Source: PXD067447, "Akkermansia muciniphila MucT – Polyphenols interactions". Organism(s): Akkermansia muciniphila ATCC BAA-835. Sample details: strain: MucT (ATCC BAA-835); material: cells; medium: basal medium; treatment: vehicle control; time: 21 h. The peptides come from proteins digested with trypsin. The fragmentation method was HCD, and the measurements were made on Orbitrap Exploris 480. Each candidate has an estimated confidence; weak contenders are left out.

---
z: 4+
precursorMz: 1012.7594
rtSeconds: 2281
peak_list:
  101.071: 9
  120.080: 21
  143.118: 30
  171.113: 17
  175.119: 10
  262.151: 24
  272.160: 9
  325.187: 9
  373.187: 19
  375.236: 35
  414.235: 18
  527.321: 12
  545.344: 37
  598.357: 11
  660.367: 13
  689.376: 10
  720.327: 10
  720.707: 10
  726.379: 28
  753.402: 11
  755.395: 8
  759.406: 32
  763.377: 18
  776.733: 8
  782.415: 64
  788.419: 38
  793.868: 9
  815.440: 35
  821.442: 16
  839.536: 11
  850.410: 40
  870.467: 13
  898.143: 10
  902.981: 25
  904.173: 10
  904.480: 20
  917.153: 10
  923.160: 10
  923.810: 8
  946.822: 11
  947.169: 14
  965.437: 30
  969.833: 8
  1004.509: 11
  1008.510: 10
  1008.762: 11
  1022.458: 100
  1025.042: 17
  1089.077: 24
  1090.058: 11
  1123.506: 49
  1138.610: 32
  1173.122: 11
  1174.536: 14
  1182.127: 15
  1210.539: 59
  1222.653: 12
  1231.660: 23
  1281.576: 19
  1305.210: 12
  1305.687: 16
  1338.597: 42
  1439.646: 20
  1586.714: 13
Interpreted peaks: y1 +R at 175.119 | y2 +S at 262.151 | y3 +L at 375.236 | y5 +GI at 545.344 | y6 +D at 660.367 | y7 +C at 763.377 | y8 +S at 850.410 | y9 +D at 965.437 | y10 +G at 1022.458 | y11 +T at 1123.506 | y12 +S at 1210.539 | y13 +A at 1281.576 | y14 +G at 1338.597 | y15 +T at 1439.646 | y15²⁺ at 720.327 | y16 +F at 1586.714 | b2 +AV at 171.113 | b3 +T at 272.160 | b5 +AA at 414.235 | b6 +L at 527.321 | b7 +A at 598.357 | b9 +KI at 839.536 | b15²⁺ at 753.402 | b18²⁺ +KGN at 902.981 | b20²⁺ +PF at 1025.042 | b21²⁺ +Q at 1089.077 | b21³⁺ at 726.379 | b22²⁺ +V at 1138.610 | b22³⁺ at 759.406 | b23²⁺ +S at 1182.127 | b23³⁺ at 788.419 | b24²⁺ +V at 1231.660 | b24³⁺ at 821.442 | b25³⁺ +F at 870.467 | b27³⁺ +TG at 923.160 | y7-H2O²⁺ at 373.187 | b4-H2O at 325.187 | b23-H2O²⁺ at 1173.122 | a2 at 143.118 | precursor-NH3⁴⁺ at 1008.510 | imm Q at 101.071 | imm F at 120.080 | precursor-NH3⁴⁺ M+1 at 1008.762
Call: AVTAALAKIAEAEHEKGNPFQVSVFTGASTGDSCDGILSR
Estimated confidence: confident
Error: +1.9 ppm
Bonds covered: 27 of 39
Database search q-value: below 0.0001
From protein: Succinate CoA transferase (Amuc_0206, B2UMA1)
Residues: 34-73
Protein's organism: Akkermansia muciniphila
Residues the ladder does not order: A1-V2, K8-I9, A10-E15, K16-N18, P19-F20, G36-I37